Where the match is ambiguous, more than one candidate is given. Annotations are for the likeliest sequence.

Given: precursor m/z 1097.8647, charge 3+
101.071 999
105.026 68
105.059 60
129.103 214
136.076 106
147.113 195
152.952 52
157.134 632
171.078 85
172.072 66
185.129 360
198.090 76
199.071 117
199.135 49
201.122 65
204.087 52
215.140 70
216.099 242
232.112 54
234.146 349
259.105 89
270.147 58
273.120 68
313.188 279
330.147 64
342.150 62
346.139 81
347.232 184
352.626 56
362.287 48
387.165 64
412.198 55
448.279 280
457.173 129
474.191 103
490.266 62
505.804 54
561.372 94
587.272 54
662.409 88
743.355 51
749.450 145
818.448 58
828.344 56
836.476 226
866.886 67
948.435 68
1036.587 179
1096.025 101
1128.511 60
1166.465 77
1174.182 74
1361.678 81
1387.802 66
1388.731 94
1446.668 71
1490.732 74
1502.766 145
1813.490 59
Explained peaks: 147.11: y1, 234.15: y2, 347.23: y3, 448.28: y4, 561.37: y5, 662.41: y6, 749.45: y7, 836.48: y8, 1036.59: y10, 1502.77: y14, 1096.03: y20++, 1446.67: y27++, 185.13: b2, 313.19: b3, 1128.51: b21++, 129.10: y1-H2O, 818.45: y8-H2O, 157.13: a2, 172.07: internal-GN, 198.09: internal-QS-H2O, 215.14: internal-TL, 216.10: internal-QS, 259.11: internal-SGN, 273.12: internal-QSG, 346.14: internal-SGNS, 387.17: internal-QSGN, 101.07: imm(Q), 136.08: imm(Y)
Call: ALQSGNSQESVTEQDSKDSTYSLSSTLTLSK
Confidence in the match: fairly confident
Lower-ranked matches: none
Chemical formula: C135H223N37O58; Mass error: +2.6 ppm

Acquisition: The sample: organism: human gut metagenome; material: feces; clinical group: healthy. Digestion was done with trypsin. Mass spectrometer orbitrap, fragmentation HCD.